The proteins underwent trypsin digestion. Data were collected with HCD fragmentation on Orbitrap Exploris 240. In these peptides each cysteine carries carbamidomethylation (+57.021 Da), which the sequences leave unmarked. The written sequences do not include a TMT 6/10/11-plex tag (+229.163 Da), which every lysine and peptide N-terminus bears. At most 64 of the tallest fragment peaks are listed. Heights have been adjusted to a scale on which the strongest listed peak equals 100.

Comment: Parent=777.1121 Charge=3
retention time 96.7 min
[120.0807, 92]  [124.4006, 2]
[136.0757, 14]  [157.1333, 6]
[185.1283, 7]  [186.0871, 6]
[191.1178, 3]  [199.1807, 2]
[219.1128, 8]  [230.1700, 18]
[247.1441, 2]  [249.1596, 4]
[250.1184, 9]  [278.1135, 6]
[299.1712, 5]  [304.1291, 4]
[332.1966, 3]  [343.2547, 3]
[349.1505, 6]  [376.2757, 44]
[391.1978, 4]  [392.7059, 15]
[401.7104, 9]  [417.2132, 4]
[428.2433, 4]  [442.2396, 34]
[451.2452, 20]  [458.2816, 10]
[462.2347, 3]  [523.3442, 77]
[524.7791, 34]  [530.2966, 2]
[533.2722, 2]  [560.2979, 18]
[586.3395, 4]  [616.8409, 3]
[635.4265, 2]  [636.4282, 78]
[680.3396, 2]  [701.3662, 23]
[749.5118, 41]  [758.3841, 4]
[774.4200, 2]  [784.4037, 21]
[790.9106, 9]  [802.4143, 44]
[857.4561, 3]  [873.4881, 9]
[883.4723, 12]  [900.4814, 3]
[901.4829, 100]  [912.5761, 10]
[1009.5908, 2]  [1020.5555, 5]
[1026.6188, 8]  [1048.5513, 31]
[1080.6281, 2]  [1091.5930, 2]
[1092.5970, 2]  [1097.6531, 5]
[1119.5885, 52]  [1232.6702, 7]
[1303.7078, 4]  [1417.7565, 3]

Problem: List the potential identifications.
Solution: LDQDTVFALANYILFK (99%)

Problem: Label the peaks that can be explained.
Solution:
m/z 376.28: y1
m/z 523.34: y2
m/z 636.43: y3
m/z 749.51: y4
m/z 912.58: y5
m/z 1026.62: y6
m/z 1097.65: y7
m/z 343.25: b1
m/z 458.28: b2
m/z 586.34: b3
m/z 701.37: b4
m/z 802.41: b5
m/z 901.48: b6
m/z 1048.55: b7
m/z 1119.59: b8
m/z 1232.67: b9
m/z 1303.71: b10
m/z 1417.76: b11
m/z 1009.59: y6-NH3
m/z 1080.63: y7-NH3
m/z 784.40: b5-H2O
m/z 883.47: b6-H2O
m/z 774.42: a5
m/z 873.49: a6
m/z 1020.56: a7
m/z 1091.59: a8
m/z 157.13: internal AL-CO
m/z 185.13: internal AL
m/z 186.09: internal AN
m/z 191.12: internal FA-CO
m/z 219.11: internal FA
m/z 247.14: internal VF
m/z 250.12: internal NY-CO
m/z 278.11: internal NY
m/z 299.17: internal LAN
m/z 332.20: internal FAL
m/z 349.15: internal ANY
m/z 391.20: internal NYI
m/z 462.23: internal LANY
m/z 120.08: immonium F
m/z 136.08: immonium Y
m/z 230.17: intact tag
m/z 1092.60: a8 13C

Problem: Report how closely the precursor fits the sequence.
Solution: The calculated m/z equals 777.1118; accordingly, the error equals +0.4 ppm.